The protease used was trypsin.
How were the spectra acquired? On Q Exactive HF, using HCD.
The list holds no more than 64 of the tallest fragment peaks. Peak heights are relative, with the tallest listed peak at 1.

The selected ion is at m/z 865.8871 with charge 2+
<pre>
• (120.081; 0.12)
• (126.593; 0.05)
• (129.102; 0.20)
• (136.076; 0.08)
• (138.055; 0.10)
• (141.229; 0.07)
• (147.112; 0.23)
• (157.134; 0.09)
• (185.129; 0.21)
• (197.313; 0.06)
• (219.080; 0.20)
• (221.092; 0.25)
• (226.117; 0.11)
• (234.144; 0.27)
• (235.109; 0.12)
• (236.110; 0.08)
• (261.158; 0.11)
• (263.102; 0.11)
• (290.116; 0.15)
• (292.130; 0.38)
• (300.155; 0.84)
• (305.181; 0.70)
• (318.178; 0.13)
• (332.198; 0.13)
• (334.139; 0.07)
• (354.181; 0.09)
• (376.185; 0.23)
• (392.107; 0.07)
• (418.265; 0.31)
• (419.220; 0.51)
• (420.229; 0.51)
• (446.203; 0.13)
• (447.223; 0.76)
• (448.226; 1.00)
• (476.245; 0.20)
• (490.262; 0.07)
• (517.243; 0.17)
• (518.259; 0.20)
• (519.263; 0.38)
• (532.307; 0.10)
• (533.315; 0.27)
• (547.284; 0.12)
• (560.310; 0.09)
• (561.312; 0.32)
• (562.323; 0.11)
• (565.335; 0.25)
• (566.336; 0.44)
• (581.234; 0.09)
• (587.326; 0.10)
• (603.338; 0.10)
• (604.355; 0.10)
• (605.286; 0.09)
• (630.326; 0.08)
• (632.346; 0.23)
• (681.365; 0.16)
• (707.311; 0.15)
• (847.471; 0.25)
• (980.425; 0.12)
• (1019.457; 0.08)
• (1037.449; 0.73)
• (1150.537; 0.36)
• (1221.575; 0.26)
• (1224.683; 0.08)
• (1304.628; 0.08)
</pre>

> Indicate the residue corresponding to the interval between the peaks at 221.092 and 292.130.
The match is alanine (A): gap 71.038, residue mass 71.037.

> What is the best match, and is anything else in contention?
YGAAM(+15.99)ALGIC(+57.02)C(+57.02)AGTGNK (firm, 99%)

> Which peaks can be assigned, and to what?
* 129.102 = y1-H2O
* 136.076 = Y immonium
* 147.112 = y1
* 221.092 = b2
* 261.158 = y2
* 290.116 = AAM(+15.99) internal
* 292.130 = b3
* 318.178 = y3
* 392.107 = C(+57.02)C(+57.02)A internal
* 419.220 = y4
* 446.203 = b5-CH4SO
* 476.245 = y5
* 517.243 = b6-CH4SO
* 547.284 = y6
* 581.234 = b6
* 630.326 = b7-CH4SO
* 707.311 = y7
* 980.425 = y9
* 1019.457 = y10-H2O
* 1037.449 = y10
* 1150.537 = y11
* 1221.575 = y12

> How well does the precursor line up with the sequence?
Taking 865.8866 as the calculated m/z, the error equals +0.6 ppm.

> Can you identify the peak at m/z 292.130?
At m/z 292.130 the ion is b3, which denotes the first 3 residues (YGA), charge 1+.